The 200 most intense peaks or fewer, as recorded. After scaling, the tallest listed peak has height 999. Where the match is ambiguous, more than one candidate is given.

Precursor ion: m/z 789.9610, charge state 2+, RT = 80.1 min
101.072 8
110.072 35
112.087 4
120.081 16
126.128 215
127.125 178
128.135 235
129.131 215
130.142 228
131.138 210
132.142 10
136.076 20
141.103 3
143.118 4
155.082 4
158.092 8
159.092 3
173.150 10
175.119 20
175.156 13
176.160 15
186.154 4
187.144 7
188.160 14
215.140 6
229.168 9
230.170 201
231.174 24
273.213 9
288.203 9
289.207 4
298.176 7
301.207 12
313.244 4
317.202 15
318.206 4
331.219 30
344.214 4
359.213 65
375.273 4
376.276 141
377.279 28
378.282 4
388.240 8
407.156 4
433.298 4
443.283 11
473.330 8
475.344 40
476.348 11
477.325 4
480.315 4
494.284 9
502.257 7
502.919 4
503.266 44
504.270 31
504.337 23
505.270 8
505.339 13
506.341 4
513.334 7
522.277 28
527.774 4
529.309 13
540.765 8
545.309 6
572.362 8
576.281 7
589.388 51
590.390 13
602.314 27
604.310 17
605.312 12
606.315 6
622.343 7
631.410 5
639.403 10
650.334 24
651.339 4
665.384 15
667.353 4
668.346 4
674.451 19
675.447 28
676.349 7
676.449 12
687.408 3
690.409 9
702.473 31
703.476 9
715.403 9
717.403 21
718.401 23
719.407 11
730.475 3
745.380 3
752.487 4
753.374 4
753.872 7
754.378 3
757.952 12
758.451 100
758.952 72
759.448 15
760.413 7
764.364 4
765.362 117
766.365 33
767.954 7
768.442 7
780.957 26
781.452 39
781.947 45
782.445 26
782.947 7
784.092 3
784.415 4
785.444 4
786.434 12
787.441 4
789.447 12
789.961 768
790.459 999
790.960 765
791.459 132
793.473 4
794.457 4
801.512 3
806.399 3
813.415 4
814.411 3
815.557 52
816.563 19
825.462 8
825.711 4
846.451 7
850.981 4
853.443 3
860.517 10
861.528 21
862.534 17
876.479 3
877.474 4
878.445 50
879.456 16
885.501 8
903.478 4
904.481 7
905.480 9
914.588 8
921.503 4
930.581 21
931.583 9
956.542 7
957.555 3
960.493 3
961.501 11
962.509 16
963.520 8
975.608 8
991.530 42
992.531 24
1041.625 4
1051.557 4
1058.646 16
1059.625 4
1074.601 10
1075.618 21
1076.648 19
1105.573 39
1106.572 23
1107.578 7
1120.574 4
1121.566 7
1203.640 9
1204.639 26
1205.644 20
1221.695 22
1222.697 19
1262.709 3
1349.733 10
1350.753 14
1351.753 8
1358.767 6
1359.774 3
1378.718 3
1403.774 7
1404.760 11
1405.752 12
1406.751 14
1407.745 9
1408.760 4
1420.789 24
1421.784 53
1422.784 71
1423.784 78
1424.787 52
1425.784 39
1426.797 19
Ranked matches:
- (+229.16)-ASDTSLTQGLK(+229.16) (0.95)
Modifications: a TMT 6/10/11-plex tag on the N-terminus and a TMT 6/10/11-plex tag on K11
Precursor error: +2.8 ppm
Backbone bonds with an ion: 6 of 10
Protein: Serine/threonine-protein kinase SIK1 (Sik1, Q60670)
Residues: 576-586
Order taken from the database: S5-T7, Q8-L10
Assignments:
* 790.46 = p²⁺+i
* 789.96 = p²⁺
* 790.96 = p²⁺+2i
* 128.14 = reporter ion
* 130.14 = reporter ion
* 129.13 = reporter ion
* 126.13 = reporter ion
* 131.14 = reporter ion
* 230.17 = tag ion
* 127.13 = reporter ion
* 376.28 = y_1
* 791.46 = p²⁺+3i
* 758.45 = y_5-NH3
* 781.95 = p-NH3²⁺+i
* 503.27 = b_3
* 781.45 = p-NH3²⁺
* 504.27 = b_3+i
* 377.28 = y_1+i
* 780.96 = p-H2O²⁺
* 782.45 = p-NH3²⁺+2i
* 231.17 = tag ion+i
* 1076.65 = y_8
* 604.31 = b_4
* 1058.65 = y_8-H2O
* 759.45 = y_5-NH3+i
* 605.31 = b_4+i
* 301.21 = b_1
* 132.14 = reporter ion+i
* 905.48 = b_7
* 1203.64 = b_10
* 273.21 = a_1
* 505.27 = b_3+2i
* 388.24 = b_2
* 975.61 = y_7
* 101.07 = Imm-Q
* 782.95 = p-NH3²⁺+3i
* 606.32 = b_4+2i
* 378.28 = y_1+2i
* 1059.63 = y_8-NH3
Probably mixed in: (+229.16)-SADTLWGIQK(+229.16) (2+, m/z 788.96): y_2 504.34, b_5 717.40, y_5 860.52, b_6 903.48, b_7 960.49

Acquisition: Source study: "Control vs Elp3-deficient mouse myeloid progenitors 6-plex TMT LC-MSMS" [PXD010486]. Species sampled: Mus musculus. The study asks how loss of the tRNA-modifying Elongator subunit Elp3 changes the proteome of mouse bone marrow myeloid progenitors. Three pooled control (Elp3fl/fl) and three Elp3-deficient (Elp3fl/fl vav-iCre) samples were labelled with TMT 6-plex, combined and analysed together. Sample details: material: bone marrow myeloid progenitor cells (Lineage- Sca1- Kit+); genotypes mixed: control (Elp3 floxed) and Elp3-deficient (Elp3 floxed vav-iCre), 3 each. Peptides were generated by digestion with trypsin. The instrument in this experiment was Q Exactive.